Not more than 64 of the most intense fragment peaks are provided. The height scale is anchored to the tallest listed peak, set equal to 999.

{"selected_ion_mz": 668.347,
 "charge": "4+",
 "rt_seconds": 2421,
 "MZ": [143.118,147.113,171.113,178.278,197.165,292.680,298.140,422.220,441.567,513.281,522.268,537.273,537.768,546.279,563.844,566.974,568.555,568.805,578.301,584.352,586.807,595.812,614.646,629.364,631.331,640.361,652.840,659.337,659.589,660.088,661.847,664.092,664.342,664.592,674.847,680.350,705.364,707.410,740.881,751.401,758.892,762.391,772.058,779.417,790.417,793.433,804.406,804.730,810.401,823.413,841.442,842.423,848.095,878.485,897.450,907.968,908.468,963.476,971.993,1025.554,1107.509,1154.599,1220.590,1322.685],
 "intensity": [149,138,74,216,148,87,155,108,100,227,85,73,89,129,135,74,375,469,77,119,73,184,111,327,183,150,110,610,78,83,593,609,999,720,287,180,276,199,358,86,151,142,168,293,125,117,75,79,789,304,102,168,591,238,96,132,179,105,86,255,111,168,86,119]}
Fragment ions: y1 +K = 147.11, y5 = 522.27, y7 +TR = 779.42, y8 +V = 878.49, y9 +F = 1025.55, y9(2+) = 513.28, y10 +E = 1154.60, y12 +PA = 1322.69, y12(2+) = 661.85, y12(3+) = 441.57, y13(2+) +S = 705.36, y14(2+) +A = 740.88, y15(2+) +V = 790.42, y18(2+) +DFT = 971.99, y21(3+) +SQR = 772.06, y22(3+) +D = 810.40, y23(3+) +I = 848.10, b7(2+) = 422.22, b9(2+) +FT = 546.28, b10(2+) +V = 595.81, b11(2+) +A = 631.33, b12(2+) +S = 674.85, b14(2+) +PA = 758.89, b15(2+) +E = 823.41, y7-NH3 = 762.39, y12-H2O(2+) = 652.84, y18-NH3(2+) = 963.48, b9-H2O(2+) = 537.27, b9-NH3(2+) = 537.77, b10-H2O(2+) = 586.81, precursor-NH3(4+) = 664.09, internal VA-CO = 143.12, internal VA = 171.11, internal PAE = 298.14, precursor-NH3(4+) isotope = 664.34, precursor-NH3(4+) 2nd isotope = 664.59
Match: KIDSQRDFTVASPAEFVTRFGGNK
Posterior probability: 99%
Mods: none
Elemental formula: C118H184N34O37
Theoretical neutral mass: 2669.3562 Da
Share of listed intensity explained: 66%
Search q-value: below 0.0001

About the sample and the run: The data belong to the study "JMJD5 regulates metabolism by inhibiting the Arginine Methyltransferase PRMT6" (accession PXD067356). Species listed for the study: Homo sapiens and Mus musculus. Experimental condition: genotype: JMJD5 wild type. Enzyme used for proteolysis: trypsin. Acquisition details: instrument Orbitrap Fusion Lumos, fragmentation HCD.